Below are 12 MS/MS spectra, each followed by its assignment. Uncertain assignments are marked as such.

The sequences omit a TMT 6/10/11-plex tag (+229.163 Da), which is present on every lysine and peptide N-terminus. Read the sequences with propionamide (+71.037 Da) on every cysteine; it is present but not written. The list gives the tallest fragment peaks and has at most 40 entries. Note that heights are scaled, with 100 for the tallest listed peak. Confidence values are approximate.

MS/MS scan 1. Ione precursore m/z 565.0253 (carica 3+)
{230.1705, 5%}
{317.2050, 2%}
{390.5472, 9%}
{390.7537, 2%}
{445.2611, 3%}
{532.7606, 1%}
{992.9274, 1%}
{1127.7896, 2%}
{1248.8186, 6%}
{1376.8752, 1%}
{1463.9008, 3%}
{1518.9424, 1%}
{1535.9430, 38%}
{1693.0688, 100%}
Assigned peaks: 1248.8186 [y(7)] | 1376.8752 [y(8)] | 317.2050 [b(1)] | 445.2611 [b(2)] | 1693.0688 [parent] | 230.1705 [cleaved tag]
Possible peptides: {"SQPFSALKK": "55%", "anything else": "45%"}

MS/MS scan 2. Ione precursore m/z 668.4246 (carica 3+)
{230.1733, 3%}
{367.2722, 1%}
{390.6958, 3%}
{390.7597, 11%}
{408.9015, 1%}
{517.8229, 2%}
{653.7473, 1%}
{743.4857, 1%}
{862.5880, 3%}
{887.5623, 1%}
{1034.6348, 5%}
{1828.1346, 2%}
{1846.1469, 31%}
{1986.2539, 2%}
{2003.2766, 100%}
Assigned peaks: 367.2722 [y(2)++] | 862.5880 [y(3)]
Possible peptides: {"KNHVFGEKK": "55%", "anything else": "45%"}

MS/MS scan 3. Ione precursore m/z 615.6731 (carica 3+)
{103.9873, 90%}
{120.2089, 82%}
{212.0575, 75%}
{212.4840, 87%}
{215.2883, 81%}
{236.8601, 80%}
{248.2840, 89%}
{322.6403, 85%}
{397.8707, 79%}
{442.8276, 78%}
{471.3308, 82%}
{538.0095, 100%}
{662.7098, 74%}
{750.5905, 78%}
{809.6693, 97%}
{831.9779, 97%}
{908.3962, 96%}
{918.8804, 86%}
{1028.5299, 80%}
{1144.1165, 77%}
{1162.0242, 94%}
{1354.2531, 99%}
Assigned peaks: none made
Possible peptides: not identified

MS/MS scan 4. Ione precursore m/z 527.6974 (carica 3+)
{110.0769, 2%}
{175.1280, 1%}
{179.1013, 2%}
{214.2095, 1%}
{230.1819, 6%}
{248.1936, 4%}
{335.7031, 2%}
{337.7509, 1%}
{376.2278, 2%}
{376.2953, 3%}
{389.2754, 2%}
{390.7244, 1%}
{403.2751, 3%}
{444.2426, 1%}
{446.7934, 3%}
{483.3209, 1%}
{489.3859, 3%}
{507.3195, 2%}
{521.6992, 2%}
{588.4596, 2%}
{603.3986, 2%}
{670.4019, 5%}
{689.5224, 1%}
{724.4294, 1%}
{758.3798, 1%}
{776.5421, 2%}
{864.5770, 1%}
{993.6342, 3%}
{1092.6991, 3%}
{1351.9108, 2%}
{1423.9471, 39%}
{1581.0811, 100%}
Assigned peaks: none made
Possible peptides: no confident match

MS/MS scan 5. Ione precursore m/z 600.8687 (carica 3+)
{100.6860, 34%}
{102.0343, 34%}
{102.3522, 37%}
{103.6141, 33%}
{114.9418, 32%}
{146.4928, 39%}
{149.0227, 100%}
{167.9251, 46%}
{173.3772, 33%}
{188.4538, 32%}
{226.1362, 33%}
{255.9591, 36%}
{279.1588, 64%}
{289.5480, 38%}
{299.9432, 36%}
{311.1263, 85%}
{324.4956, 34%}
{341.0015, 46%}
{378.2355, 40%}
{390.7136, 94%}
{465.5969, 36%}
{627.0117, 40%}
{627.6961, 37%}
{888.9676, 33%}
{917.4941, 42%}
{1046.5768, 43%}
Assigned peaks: none made
Possible peptides: not identified

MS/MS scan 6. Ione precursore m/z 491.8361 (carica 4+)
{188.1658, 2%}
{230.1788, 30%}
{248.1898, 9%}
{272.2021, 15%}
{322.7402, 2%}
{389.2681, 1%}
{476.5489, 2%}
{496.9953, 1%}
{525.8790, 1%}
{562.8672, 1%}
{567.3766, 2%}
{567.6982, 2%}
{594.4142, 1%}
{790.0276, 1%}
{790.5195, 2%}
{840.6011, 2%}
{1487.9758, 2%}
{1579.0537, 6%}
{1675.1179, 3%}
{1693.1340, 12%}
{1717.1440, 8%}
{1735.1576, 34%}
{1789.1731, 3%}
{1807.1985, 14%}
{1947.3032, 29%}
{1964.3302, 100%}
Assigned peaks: none made
Possible peptides: unknown

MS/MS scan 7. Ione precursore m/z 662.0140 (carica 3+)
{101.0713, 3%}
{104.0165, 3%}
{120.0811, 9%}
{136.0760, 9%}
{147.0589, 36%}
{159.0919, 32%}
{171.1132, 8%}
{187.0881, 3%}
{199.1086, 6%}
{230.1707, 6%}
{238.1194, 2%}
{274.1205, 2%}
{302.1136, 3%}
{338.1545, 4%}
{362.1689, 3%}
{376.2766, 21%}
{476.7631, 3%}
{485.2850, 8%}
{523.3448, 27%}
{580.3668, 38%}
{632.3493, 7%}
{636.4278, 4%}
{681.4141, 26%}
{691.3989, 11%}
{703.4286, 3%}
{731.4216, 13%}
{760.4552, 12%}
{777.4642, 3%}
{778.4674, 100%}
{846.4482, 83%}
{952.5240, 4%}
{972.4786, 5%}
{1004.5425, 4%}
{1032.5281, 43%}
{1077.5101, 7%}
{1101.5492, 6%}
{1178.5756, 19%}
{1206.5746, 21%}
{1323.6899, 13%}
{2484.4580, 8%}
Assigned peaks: none made
Possible peptides: no peptide assigned

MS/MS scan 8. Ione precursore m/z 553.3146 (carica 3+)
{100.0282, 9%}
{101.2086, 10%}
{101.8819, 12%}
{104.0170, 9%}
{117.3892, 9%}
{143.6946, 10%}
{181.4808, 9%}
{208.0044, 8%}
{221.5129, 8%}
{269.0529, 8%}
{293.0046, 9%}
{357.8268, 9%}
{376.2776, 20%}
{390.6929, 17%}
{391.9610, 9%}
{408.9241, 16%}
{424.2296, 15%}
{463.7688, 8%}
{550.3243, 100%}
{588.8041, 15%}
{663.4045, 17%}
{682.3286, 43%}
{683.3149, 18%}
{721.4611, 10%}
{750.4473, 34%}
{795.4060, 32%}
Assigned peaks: 376.2776 [y(1)] | 550.3243 [y(2)] | 663.4045 [y(3)] | 750.4473 [y(4)] | 795.4060 [b(5)]
Possible peptides: {"LSDYSLSLCK": "75%", "anything else": "25%"}

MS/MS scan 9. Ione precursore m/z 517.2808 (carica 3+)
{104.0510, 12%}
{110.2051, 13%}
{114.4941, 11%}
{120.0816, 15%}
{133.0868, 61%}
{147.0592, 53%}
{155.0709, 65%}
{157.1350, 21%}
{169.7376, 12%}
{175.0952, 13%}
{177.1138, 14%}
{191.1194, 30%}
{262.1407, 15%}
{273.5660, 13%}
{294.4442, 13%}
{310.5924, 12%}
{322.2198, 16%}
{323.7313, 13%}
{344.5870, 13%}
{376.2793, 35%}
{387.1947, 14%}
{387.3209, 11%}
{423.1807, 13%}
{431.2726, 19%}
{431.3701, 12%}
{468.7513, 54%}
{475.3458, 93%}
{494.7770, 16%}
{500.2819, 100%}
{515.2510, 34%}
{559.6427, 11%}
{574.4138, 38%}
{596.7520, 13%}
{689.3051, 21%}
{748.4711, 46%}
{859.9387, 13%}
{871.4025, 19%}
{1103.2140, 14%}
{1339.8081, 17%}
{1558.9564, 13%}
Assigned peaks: none made
Possible peptides: no confident match

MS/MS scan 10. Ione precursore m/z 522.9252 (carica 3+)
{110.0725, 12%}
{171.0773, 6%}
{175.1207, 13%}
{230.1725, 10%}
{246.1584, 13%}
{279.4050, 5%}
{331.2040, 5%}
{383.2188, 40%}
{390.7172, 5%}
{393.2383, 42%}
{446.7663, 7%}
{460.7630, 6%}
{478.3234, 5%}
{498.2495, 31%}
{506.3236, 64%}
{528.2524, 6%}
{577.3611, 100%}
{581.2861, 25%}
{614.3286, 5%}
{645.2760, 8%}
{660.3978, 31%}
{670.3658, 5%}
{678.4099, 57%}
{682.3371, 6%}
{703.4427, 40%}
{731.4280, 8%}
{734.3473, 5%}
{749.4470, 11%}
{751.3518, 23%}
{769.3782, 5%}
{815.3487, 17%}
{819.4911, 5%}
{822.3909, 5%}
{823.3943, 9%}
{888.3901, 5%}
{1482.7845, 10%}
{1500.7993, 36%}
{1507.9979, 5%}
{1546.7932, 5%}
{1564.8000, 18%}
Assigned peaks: none made
Possible peptides: not identified

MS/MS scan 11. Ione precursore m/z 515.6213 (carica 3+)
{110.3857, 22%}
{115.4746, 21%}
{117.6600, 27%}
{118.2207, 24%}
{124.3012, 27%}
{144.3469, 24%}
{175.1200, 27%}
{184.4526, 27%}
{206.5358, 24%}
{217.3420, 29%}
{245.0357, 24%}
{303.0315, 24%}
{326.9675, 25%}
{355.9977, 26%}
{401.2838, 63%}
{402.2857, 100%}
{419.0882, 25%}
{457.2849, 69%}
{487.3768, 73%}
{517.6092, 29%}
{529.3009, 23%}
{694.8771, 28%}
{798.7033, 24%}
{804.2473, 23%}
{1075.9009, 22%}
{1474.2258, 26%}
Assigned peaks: none made
Possible peptides: none found

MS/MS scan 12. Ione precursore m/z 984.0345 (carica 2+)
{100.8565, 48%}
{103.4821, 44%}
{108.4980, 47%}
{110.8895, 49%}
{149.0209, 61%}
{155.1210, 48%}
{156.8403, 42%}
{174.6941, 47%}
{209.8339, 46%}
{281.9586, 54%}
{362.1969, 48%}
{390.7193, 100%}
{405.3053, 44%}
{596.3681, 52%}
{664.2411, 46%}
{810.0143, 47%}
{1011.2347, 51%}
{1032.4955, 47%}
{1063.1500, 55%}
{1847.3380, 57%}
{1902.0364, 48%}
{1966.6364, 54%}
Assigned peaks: none made
Possible peptides: unknown

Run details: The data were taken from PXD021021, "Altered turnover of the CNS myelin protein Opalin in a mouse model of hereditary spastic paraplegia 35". The biological source of the sample is Mus musculus. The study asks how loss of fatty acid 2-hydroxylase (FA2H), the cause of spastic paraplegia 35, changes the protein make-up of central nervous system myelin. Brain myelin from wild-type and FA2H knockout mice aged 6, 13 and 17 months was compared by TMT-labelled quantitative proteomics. Cleaved with trypsin. Data acquired on LTQ Orbitrap Velos. These are deconvoluted peaks, so an ion of higher charge, the precursor included, can appear at its 1+ m/z.